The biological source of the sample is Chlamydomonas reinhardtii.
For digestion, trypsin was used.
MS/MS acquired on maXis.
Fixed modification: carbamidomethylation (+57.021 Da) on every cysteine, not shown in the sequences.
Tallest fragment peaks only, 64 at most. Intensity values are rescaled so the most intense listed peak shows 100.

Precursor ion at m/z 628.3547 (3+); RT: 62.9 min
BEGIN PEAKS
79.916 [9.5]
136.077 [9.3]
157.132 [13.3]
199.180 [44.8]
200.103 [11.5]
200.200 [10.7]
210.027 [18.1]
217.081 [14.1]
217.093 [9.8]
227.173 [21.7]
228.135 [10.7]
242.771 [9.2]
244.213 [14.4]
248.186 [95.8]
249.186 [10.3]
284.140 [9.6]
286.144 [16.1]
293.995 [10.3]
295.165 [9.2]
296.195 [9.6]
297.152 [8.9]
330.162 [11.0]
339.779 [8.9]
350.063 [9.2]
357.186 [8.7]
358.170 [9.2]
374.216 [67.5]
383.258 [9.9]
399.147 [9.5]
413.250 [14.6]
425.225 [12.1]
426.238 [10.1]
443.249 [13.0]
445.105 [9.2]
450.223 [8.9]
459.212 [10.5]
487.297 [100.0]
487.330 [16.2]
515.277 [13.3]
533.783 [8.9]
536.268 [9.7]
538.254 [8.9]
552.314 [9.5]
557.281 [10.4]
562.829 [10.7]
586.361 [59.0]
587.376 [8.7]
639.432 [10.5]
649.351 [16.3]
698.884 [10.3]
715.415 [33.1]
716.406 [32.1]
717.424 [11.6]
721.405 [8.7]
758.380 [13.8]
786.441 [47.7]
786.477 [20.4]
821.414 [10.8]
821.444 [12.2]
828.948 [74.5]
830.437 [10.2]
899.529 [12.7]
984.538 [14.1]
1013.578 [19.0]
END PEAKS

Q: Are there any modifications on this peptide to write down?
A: None.

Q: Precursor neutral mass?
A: 1882.042 Da, the result of (m/z minus 1.00728) times 3.

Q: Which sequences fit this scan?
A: LISELEGKNLAEVIAAGR
Reliability: very strong, 99%
Competing matches: -

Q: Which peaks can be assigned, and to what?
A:
374.216: y4
487.297: y5
586.361: y6
715.415: y7
786.441: y8
899.529: y9
1013.578: y10
828.948: y16^2
227.173: b2
443.249: b4
984.538: b9
649.351: b12^2
698.884: b13^2
357.186: y4-NH3
562.829: y11-NH3^2
296.195: b3-H2O
199.180: a2
200.103: int. AAG
217.081: int. SE
228.135: int. NL
413.250: int. GKNL